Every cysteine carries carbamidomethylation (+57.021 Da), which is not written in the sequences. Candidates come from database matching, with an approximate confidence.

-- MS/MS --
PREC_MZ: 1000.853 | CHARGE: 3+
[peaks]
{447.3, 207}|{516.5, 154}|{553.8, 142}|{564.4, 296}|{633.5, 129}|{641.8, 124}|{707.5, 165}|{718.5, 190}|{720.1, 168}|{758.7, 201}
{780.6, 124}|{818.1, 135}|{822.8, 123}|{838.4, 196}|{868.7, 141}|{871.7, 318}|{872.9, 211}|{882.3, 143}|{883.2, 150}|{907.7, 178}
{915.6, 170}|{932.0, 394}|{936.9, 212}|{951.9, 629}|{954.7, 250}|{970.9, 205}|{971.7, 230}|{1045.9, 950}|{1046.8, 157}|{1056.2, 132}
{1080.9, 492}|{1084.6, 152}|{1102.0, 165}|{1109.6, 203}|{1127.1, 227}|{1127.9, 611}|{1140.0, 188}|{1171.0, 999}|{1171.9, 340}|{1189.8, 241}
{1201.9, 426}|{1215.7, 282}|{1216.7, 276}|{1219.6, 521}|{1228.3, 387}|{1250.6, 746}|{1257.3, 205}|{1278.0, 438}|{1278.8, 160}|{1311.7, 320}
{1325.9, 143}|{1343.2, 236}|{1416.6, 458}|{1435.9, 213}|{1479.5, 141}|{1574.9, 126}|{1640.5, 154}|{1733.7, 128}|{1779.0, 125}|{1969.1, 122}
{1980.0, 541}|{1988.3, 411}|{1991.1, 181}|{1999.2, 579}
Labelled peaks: 447.3 -> b3, 553.8 -> y9++, 564.4 -> y4, 718.5 -> y12++, 883.2 -> y15++, 907.7 -> y7, 1045.9 -> y18++, 1127.1 -> y19++, 1171.0 -> y20++, 1219.6 -> y10 or b21++, 1278.0 -> y22++, 1435.9 -> y12
Plausible peptides:
- (+42.01)-KFETLSYLPDLTDSELAKEVDYLIR (low, 40%)
Neutral mass: 2999.537 Da

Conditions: The sample derives from Arabidopsis thaliana. Proteins were digested with trypsin. The instrument used was LTQ Orbitrap Velos. The fragment scans are low resolution (about ±0.5 m/z).